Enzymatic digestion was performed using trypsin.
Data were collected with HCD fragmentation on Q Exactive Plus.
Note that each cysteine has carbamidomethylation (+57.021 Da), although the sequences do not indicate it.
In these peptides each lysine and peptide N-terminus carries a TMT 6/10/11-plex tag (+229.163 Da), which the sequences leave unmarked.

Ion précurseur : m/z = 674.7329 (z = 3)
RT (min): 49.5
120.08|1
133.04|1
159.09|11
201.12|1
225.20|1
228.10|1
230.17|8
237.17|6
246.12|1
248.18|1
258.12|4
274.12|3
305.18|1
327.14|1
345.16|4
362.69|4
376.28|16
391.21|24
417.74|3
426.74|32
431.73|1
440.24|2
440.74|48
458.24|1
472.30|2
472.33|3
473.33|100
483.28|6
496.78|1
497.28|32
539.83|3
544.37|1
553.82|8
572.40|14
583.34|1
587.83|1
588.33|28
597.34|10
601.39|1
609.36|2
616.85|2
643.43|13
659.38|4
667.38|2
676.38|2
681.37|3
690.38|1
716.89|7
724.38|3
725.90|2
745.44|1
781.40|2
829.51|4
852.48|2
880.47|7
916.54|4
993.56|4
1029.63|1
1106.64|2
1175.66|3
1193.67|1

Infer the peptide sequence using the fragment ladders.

Precursor record: m/z 674.7329 | charge 3+ | neutral mass 2021.177 Da.

y ladder, read from the C-terminal end, beginning with water plus a proton (19.018):
y1 376.28: +357.26 = K(+229.16)
y2 473.33: +97.05 = P
y3 572.40: +99.07 = V
y4 643.43: +71.03 = A
y5 829.51: +186.08 = W
y6 916.54: +87.03 = S
y7 1029.63: +113.09 = L/I
Gap between the last y ion and the whole peptide (MH+): 992.55 = an unassigned stretch

b series read N-terminus first; origin at a proton (1.007):
b2 472.30: +471.29 = a mass that would fit E + L/I, after taking off the terminal +229.16
b3 609.36: +137.06 = H
b4 724.38: +115.02 = D
b5 781.40: +57.02 = G
b6 880.47: +99.07 = V
b7 993.56: +113.09 = L/I
b8 1106.64: +113.08 = L/I
b9 1193.67: +87.03 = S

So far the sequence reads [gap 471.29]HDGVLLSWAVPK, with masses in place of the unread parts. L = Leu or Ile.

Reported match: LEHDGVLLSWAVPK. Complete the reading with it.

471.29 Da is [TMT6plex]-LE, whose residues add up to 471.290.
Calculated mass 2021.172 Da; observed 2021.177 Da.

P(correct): 99%
Assignments:
  159.09 imm(W)
  201.12 internal LS
  230.17 cleaved tag
  237.17 y2^2
  246.12 internal SW-CO
  258.12 internal WA
  274.12 internal SW
  305.18 b3^2
  327.14 internal SWA-H2O
  345.16 internal SWA
  362.69 b4^2
  376.28 y1
  391.21 b5^2
  431.73 b6-H2O^2
  440.74 b6^2
  458.24 internal LSWA
  472.30 b2
  473.33 y2
  497.28 b7^2
  553.82 b8^2
  572.40 y3
  588.33 b9-H2O^2
  597.34 b9^2
  609.36 b3
  643.43 y4
  681.37 b10-H2O^2
  690.38 b10^2
  716.89 b11-H2O^2
  724.38 b4
  725.90 b11^2
  781.40 b5
  829.51 y5
  852.48 a6
  880.47 b6
  916.54 y6
  993.56 b7
  1029.63 y7
  1106.64 b8
  1175.66 b9-H2O
  1193.67 b9